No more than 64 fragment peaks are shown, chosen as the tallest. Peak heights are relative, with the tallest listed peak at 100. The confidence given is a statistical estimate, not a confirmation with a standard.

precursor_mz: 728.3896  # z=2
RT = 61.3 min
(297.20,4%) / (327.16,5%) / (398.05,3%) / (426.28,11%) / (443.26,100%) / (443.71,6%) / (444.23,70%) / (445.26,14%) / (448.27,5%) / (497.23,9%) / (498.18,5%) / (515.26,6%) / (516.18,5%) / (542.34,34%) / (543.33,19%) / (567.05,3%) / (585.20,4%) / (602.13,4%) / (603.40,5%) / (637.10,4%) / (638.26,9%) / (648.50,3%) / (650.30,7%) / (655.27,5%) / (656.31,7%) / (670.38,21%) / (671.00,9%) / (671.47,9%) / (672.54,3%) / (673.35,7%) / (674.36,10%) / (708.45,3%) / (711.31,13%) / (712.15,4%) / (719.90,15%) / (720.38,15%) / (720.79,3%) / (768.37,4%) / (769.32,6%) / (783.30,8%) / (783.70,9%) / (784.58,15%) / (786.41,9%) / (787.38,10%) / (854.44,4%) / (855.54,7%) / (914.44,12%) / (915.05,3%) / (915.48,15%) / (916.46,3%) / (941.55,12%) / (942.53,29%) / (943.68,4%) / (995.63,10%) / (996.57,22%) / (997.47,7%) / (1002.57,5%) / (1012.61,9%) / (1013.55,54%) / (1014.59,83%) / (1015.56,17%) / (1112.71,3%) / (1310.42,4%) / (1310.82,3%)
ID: ESQVASALQVPQAK (prob. 0.99)
Formula: C62H106N18O22 | Theoretical neutral mass: 1454.7729 Da | Backbone bonds with an ion: 7 of 13 | From protein: Myosin motor domain-containing protein (AB1Y20_010655, A0AB34IPD0) | Position in protein: 357-370 | Neutral mass: 1454.765 Da | Residues whose order the peaks leave open: E1-V4, P11-K14
Peak labels: y4 = 443.26 | y5 = 542.34 | y6 = 670.38 | y8 = 854.44 | y9 = 941.55 | y10 = 1012.61 | b5 = 515.26 | b7 = 673.35 | b8 = 786.41 | b9 = 914.44 | b10 = 1013.55 | b3-18 = 327.16 | b5-18 = 497.23 | b6-17 = 585.20 | b7-18 = 655.27 | b7-17 = 656.31 | b8-18 = 768.37 | b8-17 = 769.32 | b10-17 = 996.57 | y4-17 or b4-18 = 426.28 | y10-17 or b10-18 = 995.63 | precursor-17^2 = 720.38 | b10-17 isotope = 997.47

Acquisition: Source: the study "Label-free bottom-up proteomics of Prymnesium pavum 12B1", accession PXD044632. In terms of species, the sample is from Prymnesium parvum. Sample details: strain: 12B1; material: lyophilized cell pellet; extract: tryptic peptides (urea/SDS lysate). Digest: trypsin. The fragmentation method was CID, and the measurements were made on Orbitrap Fusion. Fragments were measured at unit resolution, so match them within 0.5 m/z.